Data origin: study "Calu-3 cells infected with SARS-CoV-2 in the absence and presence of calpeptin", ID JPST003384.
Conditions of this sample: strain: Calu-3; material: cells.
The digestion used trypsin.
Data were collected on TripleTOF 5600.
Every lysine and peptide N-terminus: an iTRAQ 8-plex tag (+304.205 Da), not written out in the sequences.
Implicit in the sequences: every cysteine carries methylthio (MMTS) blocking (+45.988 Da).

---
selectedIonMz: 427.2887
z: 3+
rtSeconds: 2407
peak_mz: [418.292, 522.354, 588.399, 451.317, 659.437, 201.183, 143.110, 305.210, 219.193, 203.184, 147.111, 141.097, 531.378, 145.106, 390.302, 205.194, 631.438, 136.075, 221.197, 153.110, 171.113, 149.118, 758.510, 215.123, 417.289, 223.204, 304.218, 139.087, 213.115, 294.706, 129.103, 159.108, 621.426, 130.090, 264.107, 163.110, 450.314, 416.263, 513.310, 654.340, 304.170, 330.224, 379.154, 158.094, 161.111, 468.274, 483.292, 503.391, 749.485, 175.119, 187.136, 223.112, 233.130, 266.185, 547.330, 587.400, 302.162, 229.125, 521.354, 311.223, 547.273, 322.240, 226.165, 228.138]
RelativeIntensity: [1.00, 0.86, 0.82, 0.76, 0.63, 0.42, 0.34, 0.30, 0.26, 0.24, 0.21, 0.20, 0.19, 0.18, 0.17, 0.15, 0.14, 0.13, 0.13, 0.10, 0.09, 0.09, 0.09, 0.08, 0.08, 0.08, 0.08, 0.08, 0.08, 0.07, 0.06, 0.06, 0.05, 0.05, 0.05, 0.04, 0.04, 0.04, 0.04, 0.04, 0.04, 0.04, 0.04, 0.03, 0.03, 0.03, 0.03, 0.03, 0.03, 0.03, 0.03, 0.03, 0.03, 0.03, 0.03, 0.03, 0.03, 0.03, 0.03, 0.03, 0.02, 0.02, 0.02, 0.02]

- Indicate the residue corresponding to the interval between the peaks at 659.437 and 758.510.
  The distance between the peaks is 99.073, which fits the residue mass of valine (V), 99.068.

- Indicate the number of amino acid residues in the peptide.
  7 amino acid residues.

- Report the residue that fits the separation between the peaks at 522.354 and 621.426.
  Observed 99.072, residue mass 99.068, matched to valine (V).

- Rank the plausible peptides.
  ILGAVAK [0.90]; alternatively IIGAVAK [0.10]
I/L variants: identical fragment masses.

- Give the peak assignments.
  LG internal	171.113
y1++	226.165
intact tag	305.210
a1	390.302
b1	418.292
y1	451.317
a2	503.391
y2	522.354
b2	531.378
b3	588.399
y3	621.426
a4	631.438
b4	659.437
y5	749.485
b5	758.510

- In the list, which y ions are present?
  y1, y2, y3 and y5.

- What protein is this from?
  Vinculin (VCL, P18206), residues 824 to 830 (not unique: other genes encoding it, 1).

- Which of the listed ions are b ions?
  b1, b2, b3, b4 and b5.